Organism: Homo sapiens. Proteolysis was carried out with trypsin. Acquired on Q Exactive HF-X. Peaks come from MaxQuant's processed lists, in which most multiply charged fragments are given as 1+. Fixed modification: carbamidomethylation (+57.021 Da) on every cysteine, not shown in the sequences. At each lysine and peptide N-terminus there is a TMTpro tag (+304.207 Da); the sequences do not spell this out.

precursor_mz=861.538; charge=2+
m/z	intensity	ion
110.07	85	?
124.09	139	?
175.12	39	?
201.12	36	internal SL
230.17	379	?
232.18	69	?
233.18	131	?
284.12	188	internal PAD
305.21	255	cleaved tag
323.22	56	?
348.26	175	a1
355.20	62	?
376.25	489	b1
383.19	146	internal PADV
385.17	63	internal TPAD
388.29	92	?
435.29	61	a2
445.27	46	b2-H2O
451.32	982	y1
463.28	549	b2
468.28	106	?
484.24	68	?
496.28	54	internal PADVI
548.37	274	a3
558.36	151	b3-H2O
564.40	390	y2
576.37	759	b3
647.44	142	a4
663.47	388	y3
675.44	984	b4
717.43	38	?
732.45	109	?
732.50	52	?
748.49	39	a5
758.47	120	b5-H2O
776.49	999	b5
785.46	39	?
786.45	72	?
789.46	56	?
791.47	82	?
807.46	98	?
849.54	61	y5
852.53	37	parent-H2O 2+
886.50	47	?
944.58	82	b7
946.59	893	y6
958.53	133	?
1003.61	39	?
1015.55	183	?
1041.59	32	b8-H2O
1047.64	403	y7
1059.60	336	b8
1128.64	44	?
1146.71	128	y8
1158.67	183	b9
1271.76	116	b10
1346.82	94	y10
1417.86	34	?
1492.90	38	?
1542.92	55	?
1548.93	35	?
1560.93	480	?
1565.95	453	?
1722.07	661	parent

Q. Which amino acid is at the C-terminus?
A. Lysine, i.e. K.

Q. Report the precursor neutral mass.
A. (m/z − 1.00728) × 2 = 1721.061 Da.

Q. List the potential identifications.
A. ASLVTPADVIK (confidence 99%)

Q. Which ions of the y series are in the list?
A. y1, y2, y3, y5, y6, y7, y8 and y10.

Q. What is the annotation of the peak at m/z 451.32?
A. The ion y1 gives the peak at m/z 451.32; it corresponds to the last residue (K), charge 1+.

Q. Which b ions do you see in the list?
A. b1, b2, b3, b4, b5, b7, b8, b9 and b10.

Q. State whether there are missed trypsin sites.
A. No, none.